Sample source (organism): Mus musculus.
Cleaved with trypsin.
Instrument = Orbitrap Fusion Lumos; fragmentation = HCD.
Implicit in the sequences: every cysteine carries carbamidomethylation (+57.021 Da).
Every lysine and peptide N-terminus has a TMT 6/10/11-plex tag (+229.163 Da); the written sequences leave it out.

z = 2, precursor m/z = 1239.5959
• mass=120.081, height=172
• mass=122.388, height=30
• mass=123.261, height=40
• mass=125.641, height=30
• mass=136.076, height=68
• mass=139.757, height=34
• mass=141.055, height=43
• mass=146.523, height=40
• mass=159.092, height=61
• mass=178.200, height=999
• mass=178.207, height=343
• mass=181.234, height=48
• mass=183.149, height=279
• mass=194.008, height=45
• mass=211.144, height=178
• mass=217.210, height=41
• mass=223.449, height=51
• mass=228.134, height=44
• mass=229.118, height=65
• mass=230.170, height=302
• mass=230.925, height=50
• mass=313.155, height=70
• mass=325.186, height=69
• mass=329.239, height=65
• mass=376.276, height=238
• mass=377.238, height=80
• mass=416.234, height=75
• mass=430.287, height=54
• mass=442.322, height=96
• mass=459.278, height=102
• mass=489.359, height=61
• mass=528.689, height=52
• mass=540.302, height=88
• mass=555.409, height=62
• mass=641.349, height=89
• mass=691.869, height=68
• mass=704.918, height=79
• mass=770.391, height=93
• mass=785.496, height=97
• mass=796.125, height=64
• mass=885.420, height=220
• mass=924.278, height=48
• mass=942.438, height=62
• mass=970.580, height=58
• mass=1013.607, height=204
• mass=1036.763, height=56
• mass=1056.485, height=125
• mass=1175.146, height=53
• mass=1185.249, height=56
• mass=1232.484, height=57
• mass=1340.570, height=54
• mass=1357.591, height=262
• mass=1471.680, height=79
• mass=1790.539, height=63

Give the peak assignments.
120.081 [F immonium], 136.076 [Y immonium], 159.092 [W immonium], 230.170 [whole tag], 313.155 [y2], 377.238 [b1], 540.302 [b2], 641.349 [b3], 770.391 [b4], 885.420 [b5], 942.438 [b6], 1056.485 [b7], 1340.570 [b9-17], 1357.591 [b9]

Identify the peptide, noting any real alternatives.
FYTEDGNWDLVGNNTPIFF
ID confidence: very strong
Other contenders: nothing close

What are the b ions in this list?
b1, b2, b3, b4, b5, b6, b7 and b9.